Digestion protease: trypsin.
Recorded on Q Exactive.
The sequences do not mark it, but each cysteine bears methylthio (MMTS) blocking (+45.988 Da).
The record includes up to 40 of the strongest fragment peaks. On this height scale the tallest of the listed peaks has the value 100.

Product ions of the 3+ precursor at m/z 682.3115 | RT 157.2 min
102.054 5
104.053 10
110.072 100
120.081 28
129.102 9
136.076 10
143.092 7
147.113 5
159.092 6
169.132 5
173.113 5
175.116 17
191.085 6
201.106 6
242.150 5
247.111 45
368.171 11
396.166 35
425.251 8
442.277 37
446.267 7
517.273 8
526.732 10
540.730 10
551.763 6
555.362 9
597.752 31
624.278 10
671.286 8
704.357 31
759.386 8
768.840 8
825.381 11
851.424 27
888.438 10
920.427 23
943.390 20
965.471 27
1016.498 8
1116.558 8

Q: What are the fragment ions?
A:
110.072 → immonium H
442.277 → y(4)
396.166 → b(3)
597.752 → b(10)++
704.357 → y(6)
120.081 → immonium F
965.471 → y(8)
851.424 → y(7)
943.390 → b(8)
825.381 → y(14)++
368.171 → a(3)
540.730 → b(9)++
624.278 → b(5)
555.362 → y(5)
768.840 → y(13)++
425.251 → y(4)-NH3
671.286 → b(11)++
551.763 → y(9)++

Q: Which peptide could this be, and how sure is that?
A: (pyro)-QFHLDGFDHNFCLPLGR (99%)

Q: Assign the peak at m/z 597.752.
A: Peak m/z 597.752 -> b(10)++: the first 10 residues (QFHLDGFDHN), charge 2+.

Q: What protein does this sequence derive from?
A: Aldose 1-epimerase (GALM, A0A8V0YZL3), residues 238 to 254.

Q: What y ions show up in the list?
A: y4, y5, y6, y7, y8, y9, y13 and y14.